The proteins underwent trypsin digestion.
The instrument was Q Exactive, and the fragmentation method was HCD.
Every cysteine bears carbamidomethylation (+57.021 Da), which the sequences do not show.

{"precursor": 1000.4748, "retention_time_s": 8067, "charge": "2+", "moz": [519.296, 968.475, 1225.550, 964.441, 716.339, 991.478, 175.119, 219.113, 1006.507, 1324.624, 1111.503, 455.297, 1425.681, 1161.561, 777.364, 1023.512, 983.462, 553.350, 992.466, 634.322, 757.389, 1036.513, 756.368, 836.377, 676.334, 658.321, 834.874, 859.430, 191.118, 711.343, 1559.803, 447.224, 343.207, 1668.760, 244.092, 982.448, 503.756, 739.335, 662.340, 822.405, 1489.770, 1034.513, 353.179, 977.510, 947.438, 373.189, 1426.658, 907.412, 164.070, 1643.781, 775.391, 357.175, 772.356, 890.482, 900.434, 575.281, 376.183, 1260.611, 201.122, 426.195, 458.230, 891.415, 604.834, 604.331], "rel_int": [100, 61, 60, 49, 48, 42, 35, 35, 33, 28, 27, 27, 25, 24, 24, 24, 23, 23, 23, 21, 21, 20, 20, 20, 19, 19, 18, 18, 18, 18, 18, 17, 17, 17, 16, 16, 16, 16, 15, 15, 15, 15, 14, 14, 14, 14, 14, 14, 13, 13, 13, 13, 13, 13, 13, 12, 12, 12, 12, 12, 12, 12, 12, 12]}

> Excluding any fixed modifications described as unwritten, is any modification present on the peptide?
Yes. Reportable: oxidation on M16.

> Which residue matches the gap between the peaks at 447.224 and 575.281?
The step is 128.057; glutamine (Q) has residue mass 128.059 and matches it.

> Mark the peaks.
a2+ = 191.118 | int(TV) = 201.122 | b2+ = 219.113 | int(DQ) = 244.092 | int(IDQ) = 357.175 | int(PM[+15.9949]K) = 373.189 | int(FID) = 376.183 | b4+ = 447.224 | y4-CH4SO+ = 455.297 | y4+ = 519.296 | b5+ = 575.281 | y5+ = 634.322 | b6-H2O+ = 658.321 | b6+ = 676.334 | b7-H2O+ = 757.389 | b7+ = 775.391 | y14++ = 777.364 | y15++ = 834.874 | y7+ = 836.377 | y16++ = 891.415 | y8+ = 907.412 | y9+ = 964.441 | parent-CH4SO++ = 968.475 | parent-H2O++ = 991.478 | b9+ = 1036.513 | y10+ = 1111.503 | y11+ = 1225.550 | y12-CH4SO+ = 1260.611 | y12+ = 1324.624 | y13+ = 1425.681 | y15+ = 1668.760

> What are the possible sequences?
AFIDQTVNFGASDDPM[+15.9949]KK
Match confidence: 99%

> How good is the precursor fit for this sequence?
Theoretical m/z 1000.4751; mass error -0.3 ppm.

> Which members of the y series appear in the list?
y4, y5, y7, y8, y9, y10, y11, y12, y13, y14, y15 and y16.

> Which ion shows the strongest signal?
Peak at m/z 519.296, assigned y4+: the last 4 residues (PMKK), charge 1+.